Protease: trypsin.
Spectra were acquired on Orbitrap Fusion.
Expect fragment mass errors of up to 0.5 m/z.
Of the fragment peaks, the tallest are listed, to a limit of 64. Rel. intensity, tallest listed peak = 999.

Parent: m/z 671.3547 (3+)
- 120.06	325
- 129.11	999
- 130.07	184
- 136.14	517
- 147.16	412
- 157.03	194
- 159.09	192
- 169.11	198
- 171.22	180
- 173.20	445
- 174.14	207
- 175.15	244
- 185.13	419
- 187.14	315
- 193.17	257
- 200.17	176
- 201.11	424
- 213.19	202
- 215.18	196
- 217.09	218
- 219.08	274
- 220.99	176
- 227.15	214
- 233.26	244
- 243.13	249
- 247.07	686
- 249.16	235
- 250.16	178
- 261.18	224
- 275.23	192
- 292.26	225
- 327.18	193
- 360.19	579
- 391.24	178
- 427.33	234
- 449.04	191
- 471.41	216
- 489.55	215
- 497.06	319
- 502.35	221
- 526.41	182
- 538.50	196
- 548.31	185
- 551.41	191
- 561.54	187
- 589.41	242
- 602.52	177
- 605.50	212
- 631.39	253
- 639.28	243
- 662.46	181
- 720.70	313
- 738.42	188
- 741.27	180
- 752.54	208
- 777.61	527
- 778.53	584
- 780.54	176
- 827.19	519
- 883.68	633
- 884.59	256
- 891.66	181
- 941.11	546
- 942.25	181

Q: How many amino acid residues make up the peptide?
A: 16 amino acid residues.

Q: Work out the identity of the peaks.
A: 147.16: y1 +K, 275.23: y2 +K, 502.35: y4 +NI, 631.39: y5 +E, 778.53: y6 +F, 891.66: y7 +I, 720.70: y11++, 777.61: y12++ +N, 827.19: y13++ +V, 883.68: y14++ +L, 941.11: y15++ +D, 247.07: b2 +MD, 360.19: b3 +L, 497.06: b8++, 561.54: b9++ +E, 129.11: y1-H2O, 219.08: a2, 120.06: Imm-F, 136.14: Imm-Y

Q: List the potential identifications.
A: MDLVNYKQEIFENIKK [high]

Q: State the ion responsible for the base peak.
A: The peak at m/z 129.11 is assigned to y1-H2O, which represents the last residue (K), charge 1+ after loss of water.

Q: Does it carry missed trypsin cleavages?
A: Yes; the enzyme missed 2, after K7 and K15.

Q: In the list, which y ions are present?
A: y1, y2, y4, y5, y6, y7, y11, y12, y13, y14 and y15.